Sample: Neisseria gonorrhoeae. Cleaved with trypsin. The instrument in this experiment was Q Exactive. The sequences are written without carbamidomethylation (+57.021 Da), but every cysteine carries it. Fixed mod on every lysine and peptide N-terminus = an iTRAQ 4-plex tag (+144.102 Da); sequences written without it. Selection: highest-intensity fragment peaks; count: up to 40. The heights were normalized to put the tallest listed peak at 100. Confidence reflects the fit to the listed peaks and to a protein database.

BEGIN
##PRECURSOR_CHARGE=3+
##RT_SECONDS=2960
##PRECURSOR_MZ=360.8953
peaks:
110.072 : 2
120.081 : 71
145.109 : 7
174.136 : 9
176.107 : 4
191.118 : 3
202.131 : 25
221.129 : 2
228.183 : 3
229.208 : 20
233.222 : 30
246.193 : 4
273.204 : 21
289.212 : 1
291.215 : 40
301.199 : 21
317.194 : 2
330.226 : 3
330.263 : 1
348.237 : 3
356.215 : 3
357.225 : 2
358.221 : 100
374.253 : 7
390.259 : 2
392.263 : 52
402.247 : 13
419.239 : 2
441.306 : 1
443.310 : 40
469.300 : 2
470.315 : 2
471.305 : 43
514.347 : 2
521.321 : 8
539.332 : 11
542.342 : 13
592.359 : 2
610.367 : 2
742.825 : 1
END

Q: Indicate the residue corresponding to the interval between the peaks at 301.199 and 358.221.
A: The peaks are 57.022 apart, matching glycine (G) with residue mass 57.021.

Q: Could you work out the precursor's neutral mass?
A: First m/z − 1.00728, then × 3: 1079.664 Da.

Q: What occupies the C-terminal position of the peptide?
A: Residue: lysine (K).

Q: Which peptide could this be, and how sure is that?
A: GVGLAFTK
Est. probability: 90%

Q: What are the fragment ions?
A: 120.08 (imm F), 145.11 (tag ion), 174.14 (a1), 202.13 (b1), 273.20 (a2), 291.22 (y1), 301.20 (b2), 330.23 (a3), 358.22 (b3), 374.25 (y2-H2O), 392.26 (y2), 443.31 (a4), 471.31 (b4), 514.35 (a5), 521.32 (y3-H2O), 539.33 (y3), 542.34 (b5), 592.36 (y4-H2O), 610.37 (y4)

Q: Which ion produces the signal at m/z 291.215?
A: The signal at m/z 291.215 is annotated y1: the last residue (K), charge 1+.

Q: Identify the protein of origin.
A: Pilus assembly protein PilZ (E8M63_00705, A0A1D3E8D6), residues 81 to 88.

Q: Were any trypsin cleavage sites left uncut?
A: No missed sites.

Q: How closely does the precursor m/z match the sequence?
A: The calculated m/z is 360.8934, so the error is +5.4 ppm.